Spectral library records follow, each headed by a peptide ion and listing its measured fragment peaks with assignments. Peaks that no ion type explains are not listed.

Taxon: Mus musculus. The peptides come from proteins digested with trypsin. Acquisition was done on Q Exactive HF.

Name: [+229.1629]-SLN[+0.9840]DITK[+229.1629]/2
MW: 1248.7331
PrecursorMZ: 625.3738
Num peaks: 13
230.170 999 tag ion
289.207 103 a1
317.202 260 b1
376.276 385 y1
402.292 73 a2
430.286 115 b2
477.323 171 y2
545.313 344 b3
590.408 166 y3
660.340 204 b4
705.435 231 y4
820.462 101 y5
933.545 20 y6
Probability correct: 99%

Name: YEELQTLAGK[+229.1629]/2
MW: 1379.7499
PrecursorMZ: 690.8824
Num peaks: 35
136.076 816 imm. Y
187.144 52 int TL-CO
197.129 146 int TL-H2O
212.103 125 int QT-H2O
215.139 155 int TL
225.124 134 int EL-H2O
230.114 63 int QT
230.170 538 tag ion
231.098 44 int EE-CO
241.082 89 int EE-H2O
242.150 117 int LQ
243.134 58 int EL
259.093 179 int EE
265.118 784 a2
275.103 41 b2-H2O
293.113 855 b2
325.187 102 int LQT-H2O
343.198 51 int LQT
353.182 75 int ELQ-H2O
354.166 59 int EEL-H2O
371.193 36 int ELQ
372.177 58 int EEL
376.276 262 y1
394.161 36 a3
404.145 40 b3-H2O
422.156 350 b3
433.297 846 y2
504.335 999 y3
617.419 375 y4
700.456 30 y5-H2O
718.466 380 y5
828.516 48 y6-H2O
829.498 114 y6-NH3
846.525 93 y6
959.610 37 y7
Probability correct: 99%

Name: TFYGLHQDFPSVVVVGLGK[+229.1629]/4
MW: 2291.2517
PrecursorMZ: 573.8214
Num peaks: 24
120.081 464 imm. F
136.076 149 imm. Y
157.097 49 int VG
167.082 102 int PS-H2O
171.149 44 int VV-CO
185.092 47 int PS
199.144 53 int VV
221.129 515 a2
230.171 482 tag ion
249.124 146 b2
256.165 33 int VVG
266.125 34 int HQ
376.276 392 y1
381.152 44 int HQD
433.298 999 y2
546.382 125 y3
603.403 606 y4
702.472 108 y5
719.351 58 b6
962.437 145 b8
1081.505 86 a9
1091.497 40 b9-H2O
1109.505 207 b9
1275.577 51 b11-H2O
Probability correct: 99%